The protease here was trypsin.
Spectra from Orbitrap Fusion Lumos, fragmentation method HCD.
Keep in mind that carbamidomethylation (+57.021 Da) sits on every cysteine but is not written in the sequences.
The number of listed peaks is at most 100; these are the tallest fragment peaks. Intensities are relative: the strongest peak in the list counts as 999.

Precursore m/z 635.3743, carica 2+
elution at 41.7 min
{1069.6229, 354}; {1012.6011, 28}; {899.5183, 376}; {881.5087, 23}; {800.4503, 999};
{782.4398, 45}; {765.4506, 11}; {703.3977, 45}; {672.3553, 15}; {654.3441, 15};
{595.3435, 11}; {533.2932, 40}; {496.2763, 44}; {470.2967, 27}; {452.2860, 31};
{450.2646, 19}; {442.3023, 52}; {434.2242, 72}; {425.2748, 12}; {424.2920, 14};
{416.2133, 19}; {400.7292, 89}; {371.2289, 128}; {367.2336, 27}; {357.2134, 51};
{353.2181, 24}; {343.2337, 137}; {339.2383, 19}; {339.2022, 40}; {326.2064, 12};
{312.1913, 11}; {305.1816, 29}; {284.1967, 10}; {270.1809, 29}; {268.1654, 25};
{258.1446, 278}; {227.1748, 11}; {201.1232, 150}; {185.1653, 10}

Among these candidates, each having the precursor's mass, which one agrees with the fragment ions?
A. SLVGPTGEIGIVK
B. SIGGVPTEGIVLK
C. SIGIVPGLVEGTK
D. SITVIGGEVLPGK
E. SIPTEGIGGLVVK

C - SIGIVPGLVEGTK.

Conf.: secure
Fragment ions: 305.1816 is y3+, 434.2242 is y4+, 533.2932 is y5+, 703.3977 is y7+, 800.4503 is y8+, 400.7292 is y8++, 899.5183 is y9+, 450.2646 is y9++, 1012.6011 is y10+, 1069.6229 is y11+, 201.1232 is b2+, 258.1446 is b3+, 371.2289 is b4+, 470.2967 is b5+, 416.2133 is y4-H2O+, 782.4398 is y8-H2O+, 881.5087 is y9-H2O+, 353.2181 is b4-H2O+, 452.2860 is b5-H2O+, 343.2337 is a4+, 442.3023 is a5+, 268.1654 is int. PGL, 270.1809 is int. GIV, 284.1967 is int. IGI, 367.2336 is int. GIVP, 496.2763 is int. PGLVE